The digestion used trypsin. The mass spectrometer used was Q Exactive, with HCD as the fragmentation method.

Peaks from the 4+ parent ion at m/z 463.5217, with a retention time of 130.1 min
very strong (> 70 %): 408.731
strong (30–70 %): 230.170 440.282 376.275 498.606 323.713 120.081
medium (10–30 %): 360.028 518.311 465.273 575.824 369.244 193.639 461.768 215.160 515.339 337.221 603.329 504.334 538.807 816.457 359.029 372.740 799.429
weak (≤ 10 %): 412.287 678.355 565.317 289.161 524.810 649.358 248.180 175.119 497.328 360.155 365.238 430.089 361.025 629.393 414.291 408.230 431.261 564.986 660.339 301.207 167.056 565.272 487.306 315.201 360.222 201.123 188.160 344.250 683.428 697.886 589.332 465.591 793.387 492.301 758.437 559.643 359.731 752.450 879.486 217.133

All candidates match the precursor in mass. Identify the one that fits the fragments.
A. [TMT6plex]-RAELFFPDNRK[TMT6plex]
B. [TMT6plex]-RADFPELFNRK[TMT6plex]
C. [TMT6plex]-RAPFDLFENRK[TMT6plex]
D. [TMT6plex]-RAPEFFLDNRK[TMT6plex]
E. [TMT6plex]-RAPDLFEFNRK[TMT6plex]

C, i.e. [TMT6plex]-RAPFDLFENRK[TMT6plex]. Per candidate, the matched b and y ions number 7 for A, 10 for B, 14 for C, 8 for D and 10 for E.

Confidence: 99%
Peaks accounted for: b5++ at 408.731 | intact tag at 230.170 | b2-NH3 at 440.282 | y1 at 376.275 | y3++ at 323.713 | immonium F at 120.081 | y6++ at 518.311 | b6++ at 465.273 | y7++ at 575.824 | b1++ at 193.639 | y5++ at 461.768 | b8++ at 603.329 | b7++ at 538.807 | b5 at 816.457 | b5-NH3 at 799.429 | y8++ at 649.358 | internal PFD at 360.155 | y3-NH3 at 629.393 | y3-NH3++ at 315.201 | y9++ at 697.886 | y9+++ at 465.591 | y4-NH3 at 758.437